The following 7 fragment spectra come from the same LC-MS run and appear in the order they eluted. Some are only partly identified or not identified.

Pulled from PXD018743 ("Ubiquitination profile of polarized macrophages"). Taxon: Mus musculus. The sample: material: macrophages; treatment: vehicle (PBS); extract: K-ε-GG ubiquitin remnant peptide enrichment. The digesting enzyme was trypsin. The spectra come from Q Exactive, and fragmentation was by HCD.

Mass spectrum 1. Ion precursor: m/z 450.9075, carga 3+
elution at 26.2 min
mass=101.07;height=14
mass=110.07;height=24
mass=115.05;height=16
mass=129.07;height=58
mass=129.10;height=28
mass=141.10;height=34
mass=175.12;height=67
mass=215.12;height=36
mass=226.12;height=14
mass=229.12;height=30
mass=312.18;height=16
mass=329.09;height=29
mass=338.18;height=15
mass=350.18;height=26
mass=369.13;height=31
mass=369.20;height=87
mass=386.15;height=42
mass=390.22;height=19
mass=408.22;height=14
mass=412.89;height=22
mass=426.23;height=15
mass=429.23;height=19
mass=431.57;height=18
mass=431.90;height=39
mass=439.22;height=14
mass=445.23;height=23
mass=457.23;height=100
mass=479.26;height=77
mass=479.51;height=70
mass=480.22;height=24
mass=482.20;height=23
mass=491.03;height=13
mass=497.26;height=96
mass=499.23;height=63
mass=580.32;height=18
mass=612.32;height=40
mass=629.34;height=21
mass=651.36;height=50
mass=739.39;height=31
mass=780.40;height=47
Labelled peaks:
175.12	y1
338.18	y2
580.32	y3
651.36	y4
780.40	y5
457.23	b3
229.12	b3++
350.18	b5++
439.22	b3-H2O
429.23	a3
110.07	imm(H)
ID: RYHLEAK[GG]YR isolated at M+1 [confident]
Mods: a diglycine remnant of ubiquitin on K7 | Theoretical neutral mass: 1348.7000 Da | Explained intensity: 29% | Backbone bonds with an ion: 6 of 8 | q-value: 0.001 | Protein's organism: Mus musculus | Observed mass: 1349.701 Da (M+1 peak)

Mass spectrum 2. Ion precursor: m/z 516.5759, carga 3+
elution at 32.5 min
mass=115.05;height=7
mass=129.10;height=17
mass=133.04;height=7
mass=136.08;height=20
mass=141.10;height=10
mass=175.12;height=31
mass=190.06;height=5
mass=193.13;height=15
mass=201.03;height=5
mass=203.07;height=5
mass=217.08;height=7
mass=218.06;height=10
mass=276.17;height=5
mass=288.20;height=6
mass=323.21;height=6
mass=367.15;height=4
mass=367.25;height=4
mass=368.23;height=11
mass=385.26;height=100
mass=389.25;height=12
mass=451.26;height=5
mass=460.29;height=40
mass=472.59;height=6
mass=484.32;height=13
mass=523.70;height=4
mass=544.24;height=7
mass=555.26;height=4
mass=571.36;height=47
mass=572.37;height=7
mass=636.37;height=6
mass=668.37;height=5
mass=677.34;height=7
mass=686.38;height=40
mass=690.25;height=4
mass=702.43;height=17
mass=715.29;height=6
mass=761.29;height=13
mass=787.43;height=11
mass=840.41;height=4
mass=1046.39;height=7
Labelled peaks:
175.12	y1
288.20	y2
385.26	y3
193.13	y3++
484.32	y4
571.36	y5
686.38	y6
787.43	y7
218.06	b2
690.25	b5
761.29	b6
367.25	y3-H2O
368.23	y3-NH3
668.37	y6-H2O
1046.39	b9-H2O
523.70	b9-H2O++
190.06	a2
203.07	internal DS
217.08	internal TD
544.24	internal K[GG]DN[Deamidated]A
133.04	imm(C(cam))
ID: GC[Carbamidomethyl]K[GG]DN[Deamidated]ATDSVPLR [probable]
Mods: carbamidomethylation on C2, a diglycine remnant of ubiquitin on K3 and deamidation on N5 | Theoretical neutral mass: 1546.7046 Da | Explained intensity: 65% | Backbone bonds with an ion: 9 of 12 | Protein's organism: Mus musculus | Observed mass: 1546.706 Da

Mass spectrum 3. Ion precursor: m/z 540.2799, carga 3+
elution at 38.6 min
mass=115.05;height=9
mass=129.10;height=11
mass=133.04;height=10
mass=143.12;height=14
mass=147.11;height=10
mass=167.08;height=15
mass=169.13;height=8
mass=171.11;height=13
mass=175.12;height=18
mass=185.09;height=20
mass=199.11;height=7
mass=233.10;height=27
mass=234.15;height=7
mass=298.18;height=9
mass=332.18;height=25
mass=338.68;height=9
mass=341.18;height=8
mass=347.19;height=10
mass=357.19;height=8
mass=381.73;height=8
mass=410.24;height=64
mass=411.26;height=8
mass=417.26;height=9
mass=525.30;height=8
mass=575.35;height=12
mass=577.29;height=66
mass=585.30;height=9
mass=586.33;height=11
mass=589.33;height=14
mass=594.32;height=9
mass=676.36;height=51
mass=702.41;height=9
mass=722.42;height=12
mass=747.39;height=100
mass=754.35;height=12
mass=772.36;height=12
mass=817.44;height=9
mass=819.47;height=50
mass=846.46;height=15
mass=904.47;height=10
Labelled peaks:
175.12	y1
417.26	y2
577.29	y3
676.36	y4
338.68	y4++
747.39	y5
846.46	y6
199.11	b2
298.18	b3
411.26	b4
525.30	b5
772.36	b7
754.35	b7-H2O
171.11	a2
133.04	imm(C(cam))
ID: TPVLNC[Carbamidomethyl]SVAVC[Carbamidomethyl]K[GG]R isolated at M+1 [confident]
Mods: carbamidomethylation on C6, carbamidomethylation on C11 and a diglycine remnant of ubiquitin on K12 | Theoretical neutral mass: 1616.8127 Da | Explained intensity: 47% | Backbone bonds with an ion: 10 of 12 | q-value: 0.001 | Observed mass: 1617.818 Da (M+1 peak)

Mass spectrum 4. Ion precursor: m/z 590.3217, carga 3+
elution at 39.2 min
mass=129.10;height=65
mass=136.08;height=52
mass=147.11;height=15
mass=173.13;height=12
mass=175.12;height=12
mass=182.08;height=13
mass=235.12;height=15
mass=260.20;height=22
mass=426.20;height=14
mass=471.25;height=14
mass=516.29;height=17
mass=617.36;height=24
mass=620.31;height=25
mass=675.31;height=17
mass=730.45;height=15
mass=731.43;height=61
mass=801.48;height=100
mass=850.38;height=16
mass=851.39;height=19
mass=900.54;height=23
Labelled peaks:
147.11	y1
260.20	y2
617.36	y4
730.45	y5
801.48	y6
900.54	y7
235.12	b2
620.31	b7
129.10	y1-H2O
850.38	b9-H2O
471.25	internal LK[GG]D
851.39	b9-H2O iso1
ID: HPLTGGGM[Oxidation]TVALK[GG]DIK isolated at M+1 [confident]
Mods: oxidation on M8 and a diglycine remnant of ubiquitin on K13 | Theoretical neutral mass: 1766.9349 Da | Explained intensity: 64% | Backbone bonds with an ion: 8 of 15 | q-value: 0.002 | Protein's organism: Mus musculus | Observed mass: 1767.943 Da (M+1 peak)

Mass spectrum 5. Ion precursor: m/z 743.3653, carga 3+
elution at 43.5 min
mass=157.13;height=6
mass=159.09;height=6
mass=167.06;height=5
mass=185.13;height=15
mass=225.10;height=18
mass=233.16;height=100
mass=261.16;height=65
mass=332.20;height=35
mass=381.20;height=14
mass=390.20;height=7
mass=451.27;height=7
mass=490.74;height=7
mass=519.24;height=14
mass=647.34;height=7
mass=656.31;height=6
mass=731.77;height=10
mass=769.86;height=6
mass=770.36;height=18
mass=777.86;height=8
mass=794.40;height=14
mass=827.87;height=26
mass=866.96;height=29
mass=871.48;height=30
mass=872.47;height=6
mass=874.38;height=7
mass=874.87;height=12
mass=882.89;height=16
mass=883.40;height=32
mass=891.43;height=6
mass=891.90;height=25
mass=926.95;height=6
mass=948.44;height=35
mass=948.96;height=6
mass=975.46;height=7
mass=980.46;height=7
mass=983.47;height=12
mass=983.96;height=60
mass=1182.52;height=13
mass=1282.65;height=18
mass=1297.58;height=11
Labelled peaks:
390.20	y3
519.24	y4
647.34	y5
794.40	y6
980.46	y8
490.74	y8++
1182.52	y10
769.86	y12++
983.47	y16++
261.16	b2
332.20	b3
891.43	y7-H2O
882.89	y14-NH3++
233.16	a2
157.13	internal LA-CO
185.13	internal LA
770.36	y12++ iso1
883.40	y14-NH3++ iso1
ID: FLALQDK[GG]NSDADFKENEK isolated at M+2 [possible] / FLALQDK[GG]N[Deamidated]SDADFKENEK isolated at M+1 [unlikely] / FLALQ[Deamidated]DK[GG]NSDADFKENEK isolated at M+1 [unlikely]
Either deamidation, or the instrument picked a heavier isotope.
Protein's organism: Mus musculus | Observed mass: 2227.074 Da (M+2 peak)

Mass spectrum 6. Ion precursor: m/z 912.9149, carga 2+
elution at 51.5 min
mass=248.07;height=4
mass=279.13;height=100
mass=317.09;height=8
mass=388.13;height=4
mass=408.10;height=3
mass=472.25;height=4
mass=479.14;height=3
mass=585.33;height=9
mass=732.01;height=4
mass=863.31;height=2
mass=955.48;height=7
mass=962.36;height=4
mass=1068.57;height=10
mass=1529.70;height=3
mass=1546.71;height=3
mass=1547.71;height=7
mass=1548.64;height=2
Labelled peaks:
279.13	y2
248.07	b2
408.10	b3
479.14	b4
863.31	b8
962.36	b9
1546.71	b14
472.25	internal K[GG]SAA
ID: SC[Carbamidomethyl]C[Carbamidomethyl]APSEAVK[GG]SAAIPY [probable]
Mods: carbamidomethylation on C2, carbamidomethylation on C3 and a diglycine remnant of ubiquitin on K10 | Theoretical neutral mass: 1823.8182 Da | Explained intensity: 69% | Backbone bonds with an ion: 6 of 15 | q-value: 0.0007 | Protein's organism: Mus musculus | Observed mass: 1823.815 Da | Peptide ends: one end was not made by the enzyme

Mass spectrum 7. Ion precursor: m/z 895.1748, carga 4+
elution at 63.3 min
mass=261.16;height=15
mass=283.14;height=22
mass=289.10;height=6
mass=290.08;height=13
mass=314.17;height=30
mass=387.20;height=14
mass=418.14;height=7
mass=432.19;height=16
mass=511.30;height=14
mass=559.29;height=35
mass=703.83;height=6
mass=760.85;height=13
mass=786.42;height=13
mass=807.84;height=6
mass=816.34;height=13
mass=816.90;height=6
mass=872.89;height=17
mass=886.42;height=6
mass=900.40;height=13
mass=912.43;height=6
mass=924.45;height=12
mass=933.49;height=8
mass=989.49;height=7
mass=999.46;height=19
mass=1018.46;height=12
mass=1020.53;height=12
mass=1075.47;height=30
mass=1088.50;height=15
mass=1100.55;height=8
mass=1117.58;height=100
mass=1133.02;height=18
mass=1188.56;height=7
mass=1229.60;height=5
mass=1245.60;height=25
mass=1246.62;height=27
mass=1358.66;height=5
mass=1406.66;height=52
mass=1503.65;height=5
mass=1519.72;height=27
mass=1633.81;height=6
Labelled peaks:
261.16	y2
511.30	y4
786.42	y6
933.49	y7
1020.53	y8
1117.58	y9
559.29	y9++
1246.62	y10
1406.66	y11
703.83	y11++
1519.72	y12
924.45	y15++
1133.02	y18++
1088.50	y26+++
314.17	b3
1100.55	y9-NH3
1229.60	y10-NH3
1358.66	y21-H2O++
900.40	b15-NH3++
283.14	internal PGQ
289.10	internal C[Carbamidomethyl]Q
290.08	internal C[Carbamidomethyl]E
418.14	internal C[Carbamidomethyl]QE
ID: LAEPGQSC[Carbamidomethyl]K[GG]QVC[Carbamidomethyl]QESQLIC[Carbamidomethyl]EPSFFQHLNK isolated at M+1 [probable]
Mods: carbamidomethylation on C8, a diglycine remnant of ubiquitin on K9, carbamidomethylation on C12 and carbamidomethylation on C19 | Theoretical neutral mass: 3575.6596 Da | Explained intensity: 69% | Backbone bonds with an ion: 12 of 28 | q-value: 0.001 | Protein's organism: Mus musculus | Observed mass: 3576.670 Da (M+1 peak)